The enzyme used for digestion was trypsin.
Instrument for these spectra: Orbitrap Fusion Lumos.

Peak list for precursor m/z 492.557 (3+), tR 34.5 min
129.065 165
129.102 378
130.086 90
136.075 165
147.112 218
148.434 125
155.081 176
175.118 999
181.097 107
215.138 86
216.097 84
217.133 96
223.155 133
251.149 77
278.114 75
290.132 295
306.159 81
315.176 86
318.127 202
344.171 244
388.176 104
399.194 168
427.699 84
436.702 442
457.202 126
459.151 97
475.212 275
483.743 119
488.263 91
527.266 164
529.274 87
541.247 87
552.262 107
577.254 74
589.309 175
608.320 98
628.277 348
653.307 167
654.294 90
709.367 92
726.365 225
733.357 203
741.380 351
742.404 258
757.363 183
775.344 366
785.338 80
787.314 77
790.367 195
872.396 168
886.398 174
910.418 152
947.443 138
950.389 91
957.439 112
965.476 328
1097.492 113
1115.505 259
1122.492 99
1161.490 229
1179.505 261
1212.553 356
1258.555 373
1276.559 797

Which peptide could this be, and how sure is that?
AGAPGTAC[+57.0215]HTVM[+15.9949]MR
Reliability: 0.95
Runners-up: AGAPGTAC[+57.0215]HTVMM[+15.9949]R, 0.05
Same sequence; the site is what is uncertain.

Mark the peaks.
{"175.12": "y1", "1276.56": "y11", "1258.56": "y11-H2O", "1212.55": "y11-CH4SO", "1179.51": "y10", "1115.51": "y10-CH4SO", "1161.49": "y10-H2O", "726.37": "y6-CH4SO", "790.37": "y6", "589.31": "y5-CH4SO", "886.40": "y7-CH4SO", "653.31": "y5", "129.07": "b2", "957.44": "y8-CH4SO", "552.26": "y4", "1122.49": "y9", "488.26": "y4-CH4SO", "950.39": "y7", "306.16": "y2"}

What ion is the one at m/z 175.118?
What appears at m/z 175.118 is y1, namely the last residue (R), charge 1+.

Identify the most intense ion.
You are looking at y1 at m/z 175.118, which corresponds to the last residue (R), charge 1+.

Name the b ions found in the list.
b2.

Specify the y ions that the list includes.
y1, y2, y4, y5, y6, y7, y9, y10 and y11.